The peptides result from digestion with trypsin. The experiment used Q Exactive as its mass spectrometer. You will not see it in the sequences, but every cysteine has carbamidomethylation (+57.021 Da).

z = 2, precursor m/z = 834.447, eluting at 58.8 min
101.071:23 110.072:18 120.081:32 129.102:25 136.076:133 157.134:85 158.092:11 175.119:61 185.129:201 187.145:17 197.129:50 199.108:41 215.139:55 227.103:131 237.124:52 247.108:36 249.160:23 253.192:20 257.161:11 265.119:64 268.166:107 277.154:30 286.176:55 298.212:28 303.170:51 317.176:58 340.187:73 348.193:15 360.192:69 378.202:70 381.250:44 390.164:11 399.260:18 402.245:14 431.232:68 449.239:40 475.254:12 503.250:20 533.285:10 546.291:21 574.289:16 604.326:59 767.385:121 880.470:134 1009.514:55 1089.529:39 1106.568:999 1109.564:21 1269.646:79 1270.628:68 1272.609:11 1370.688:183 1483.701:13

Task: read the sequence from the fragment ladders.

Given a precursor m/z of 834.447 and a charge of 2+, the neutral mass equals 1666.879 Da.

Beginning at water plus a proton (19.018), read the y ions from the C-terminus:
y1 175.119: +156.101 = R
y3 402.245: +227.126 = a mass that would fit A + R, or L/I + N, or Q + V
y4 533.285: +131.040 = M
y5 604.326: +71.041 = A
y6 767.385: +163.059 = Y
y7 880.470: +113.085 = L/I
y8 1009.514: +129.044 = E
y9 1106.568: +97.054 = P
y10 1269.646: +163.078 = Y
y11 1370.688: +101.042 = T
Delta mass, final y ion to intact peptide (MH+): 297.20 = a gap of unknown composition

Series: b; read from: N-terminus; start: a proton (1.007):
b2 185.129: +184.122 = a mass that would fit A + L/I
b3 298.212: +113.083 = L/I
b4 399.260: +101.048 = T

Combined: [184.122]LTYPELYAM[227.126]R. These steps give only the mass of each gap. L is written for L/I.

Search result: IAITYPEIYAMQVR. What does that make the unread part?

IA weighs 184.121, for the gap of 184.122.
QV weighs 227.127, for the gap of 227.126.
The peptide's calculated mass is 1666.875 Da.

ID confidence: 0.99
Ions assigned:
- y9, 1106.57
- b2, 185.13
- y11, 1370.69
- y7, 880.47
- immonium Y, 136.08
- int. PE, 227.10
- y6, 767.39
- int. AIT-H2O, 268.17
- a2, 157.13
- y10, 1269.65
- int. PEI, 340.19
- int. ITY, 378.20
- int. ITY-H2O, 360.19
- int. TY, 265.12
- y1, 175.12
- y5, 604.33
- y8, 1009.51
- int. IT, 215.14
- int. AIT, 286.18
- int. TY-CO, 237.12
- int. IT-H2O, 197.13
- b4-H2O, 381.25
- int. PE-CO, 199.11
- int. AITY, 449.24
- y9-NH3, 1089.53
- int. TY-H2O, 247.11
- int. IY, 277.15
- b3, 298.21
- immonium Q, 101.07
- int. IY-CO, 249.16
- int. YPEI, 503.25
- b4, 399.26
- int. IT-CO, 187.15
- int. PEIYA, 574.29
- int. IYA, 348.19
- y3, 402.25
- int. ITYP, 475.25
- y1-NH3, 158.09
- int. YPE, 390.16
- y2-NH3, 257.16
- y4, 533.29